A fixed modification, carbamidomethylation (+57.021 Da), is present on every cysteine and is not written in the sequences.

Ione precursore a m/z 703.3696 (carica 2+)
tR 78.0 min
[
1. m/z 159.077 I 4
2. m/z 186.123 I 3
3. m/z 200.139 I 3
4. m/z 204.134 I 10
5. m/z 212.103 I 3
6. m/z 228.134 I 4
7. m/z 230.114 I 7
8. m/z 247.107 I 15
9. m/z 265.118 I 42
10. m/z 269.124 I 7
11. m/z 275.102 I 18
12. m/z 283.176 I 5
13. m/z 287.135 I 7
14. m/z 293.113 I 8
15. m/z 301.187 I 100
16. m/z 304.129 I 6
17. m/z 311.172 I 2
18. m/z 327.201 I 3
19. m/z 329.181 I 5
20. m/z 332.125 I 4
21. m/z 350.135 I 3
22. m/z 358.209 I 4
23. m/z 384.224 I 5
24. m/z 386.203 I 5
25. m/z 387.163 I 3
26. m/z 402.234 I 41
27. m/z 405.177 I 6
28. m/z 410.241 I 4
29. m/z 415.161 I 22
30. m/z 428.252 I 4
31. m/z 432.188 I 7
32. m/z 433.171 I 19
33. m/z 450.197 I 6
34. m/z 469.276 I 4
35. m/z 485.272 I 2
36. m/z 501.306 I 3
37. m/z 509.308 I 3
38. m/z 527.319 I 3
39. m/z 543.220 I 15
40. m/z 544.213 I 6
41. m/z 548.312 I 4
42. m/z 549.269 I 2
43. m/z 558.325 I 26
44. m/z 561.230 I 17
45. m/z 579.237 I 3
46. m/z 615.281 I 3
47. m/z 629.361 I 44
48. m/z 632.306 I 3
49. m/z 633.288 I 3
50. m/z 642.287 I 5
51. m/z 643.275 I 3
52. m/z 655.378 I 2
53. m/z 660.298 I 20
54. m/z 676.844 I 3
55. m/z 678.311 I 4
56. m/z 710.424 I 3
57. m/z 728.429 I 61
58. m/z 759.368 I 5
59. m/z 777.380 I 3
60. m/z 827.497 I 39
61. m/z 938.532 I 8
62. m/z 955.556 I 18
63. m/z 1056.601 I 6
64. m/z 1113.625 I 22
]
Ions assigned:
  301.187 y3
  728.429 y8
  629.361 y7
  265.118 a2
  402.234 y4
  827.497 y9
  558.325 y6
  1113.625 y12
  660.298 b6-H2O
  433.171 b4-H2O
  955.556 y10
  275.102 b2-H2O
  561.230 b5-H2O
  204.134 y2
  938.532 y10-NH3
  293.113 b2
  287.135 internal GTQ
  269.124 internal GTQ-H2O
  230.114 internal TQ
  450.197 internal YGTQ
  1056.601 y11
  386.203 internal GTQV
  759.368 b7-H2O
  283.176 y3-H2O
  329.181 internal TQV
  384.224 y4-H2O
  159.077 internal GT
  428.252 internal TQVV
  228.134 internal QV
  678.311 b6
  332.125 b3-H2O
  548.312 y12-H2O++
  469.276 y10-H2O++
  327.201 internal QVV
  579.237 b5
  350.135 b3
  777.380 b7
  710.424 y8-H2O
  501.306 y5
  212.103 internal TQ-H2O
  200.139 internal QV-CO
  186.123 y2-H2O
  311.172 internal TQV-H2O
Proposed peptide: EYGTQVVAGVTPGK
Match probability: 0.99
Modified residues: none; Chemical formula: C62H100N16O21; Calculated mass: 1404.7249 Da; Precursor mass error: -0.2 ppm; Explained intensity: 84%; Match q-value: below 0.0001; Species: Aquifex aeolicus; Neutral mass: 1404.725 Da

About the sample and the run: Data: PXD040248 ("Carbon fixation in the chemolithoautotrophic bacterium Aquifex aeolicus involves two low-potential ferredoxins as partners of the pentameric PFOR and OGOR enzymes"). The sample was obtained from Aquifex aeolicus. Sample conditions: strain: VF5; material: cells; medium: SME mineral medium with thiosulfate under H2/CO2; time: late exponential phase; extract: total protein extract (5% SDS), S-Trap digestion. Cleavage enzyme: trypsin. Mass spectrometer: Q Exactive. Fragmentation method: HCD.